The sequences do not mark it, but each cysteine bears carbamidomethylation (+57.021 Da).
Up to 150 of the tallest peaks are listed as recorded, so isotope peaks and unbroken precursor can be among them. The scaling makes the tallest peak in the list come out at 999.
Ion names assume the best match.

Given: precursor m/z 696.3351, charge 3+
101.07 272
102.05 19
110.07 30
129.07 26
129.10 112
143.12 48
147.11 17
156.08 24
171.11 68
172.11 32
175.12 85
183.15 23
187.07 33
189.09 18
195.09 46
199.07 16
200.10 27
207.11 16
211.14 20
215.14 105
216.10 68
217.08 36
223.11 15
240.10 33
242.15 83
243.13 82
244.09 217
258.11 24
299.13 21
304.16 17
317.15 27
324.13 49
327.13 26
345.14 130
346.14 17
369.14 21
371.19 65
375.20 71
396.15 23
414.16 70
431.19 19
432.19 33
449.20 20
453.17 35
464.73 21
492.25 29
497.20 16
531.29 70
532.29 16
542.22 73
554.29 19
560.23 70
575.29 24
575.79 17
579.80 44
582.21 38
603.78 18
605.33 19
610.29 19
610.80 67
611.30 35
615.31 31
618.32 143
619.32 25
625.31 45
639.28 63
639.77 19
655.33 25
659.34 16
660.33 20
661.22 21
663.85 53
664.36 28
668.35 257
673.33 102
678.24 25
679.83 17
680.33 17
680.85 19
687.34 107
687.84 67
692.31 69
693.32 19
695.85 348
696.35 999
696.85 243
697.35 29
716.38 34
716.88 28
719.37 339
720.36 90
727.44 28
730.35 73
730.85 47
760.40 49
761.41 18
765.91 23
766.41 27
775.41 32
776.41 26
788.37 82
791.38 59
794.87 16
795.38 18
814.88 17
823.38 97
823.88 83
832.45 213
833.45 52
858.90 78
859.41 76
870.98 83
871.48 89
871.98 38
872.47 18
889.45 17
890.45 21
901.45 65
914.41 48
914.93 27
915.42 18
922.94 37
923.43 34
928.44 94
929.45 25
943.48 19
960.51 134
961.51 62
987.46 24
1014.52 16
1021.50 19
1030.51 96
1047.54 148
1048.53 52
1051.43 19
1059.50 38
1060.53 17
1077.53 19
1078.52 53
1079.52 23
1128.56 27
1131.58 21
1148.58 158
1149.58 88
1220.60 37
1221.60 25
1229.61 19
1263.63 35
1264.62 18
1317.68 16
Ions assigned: 175.12 is y1 +R | 692.31 is y6 | 791.38 is y7 +V | 928.44 is y8 +H | 464.73 is y8++ | 1128.56 is y10 +SI | 1229.61 is y11 +T | 615.31 is y11++ | 679.83 is y12++ +E | 730.35 is y13++ +T | 794.87 is y14++ +E | 823.38 is y15++ +G | 858.90 is y16++ +A | 922.94 is y17++ +Q | 987.46 is y18++ +E | 243.13 is b2 +IE | 371.19 is b3 +Q | 172.11 is y3-H2O++ | 814.88 is y15-NH3++ | 914.41 is y17-NH3++ | 610.29 is b6-H2O | 215.14 is a2 | 101.07 is Imm-Q | 102.05 is Imm-E | 110.07 is Imm-H | 680.33 is y12++ M+1 | 693.32 is y6 M+1 | 730.85 is y13++ M+1 | 795.38 is y14++ M+1 | 823.88 is y15++ M+1 | 859.41 is y16++ M+1 | 923.43 is y17++ M+1 | 929.45 is y8 M+1
Best match: IEQAGETETSIHVCGNSVR
Reliability: very strong, 99%
Not ruled out: nothing close
Share of listed intensity explained: 19% | Cleavages seen: 13 of 18 | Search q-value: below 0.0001 | Protein: ATP-binding component of ABC transporter protein (RL0095, Q1MN69) | Protein positions: 247-265 | Observed mass: 2085.983 Da

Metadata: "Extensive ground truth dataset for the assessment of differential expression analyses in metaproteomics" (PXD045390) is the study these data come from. The protein sample was treated with trypsin for digestion. MS2 spectra: HCD, acquired on Orbitrap Exploris 480.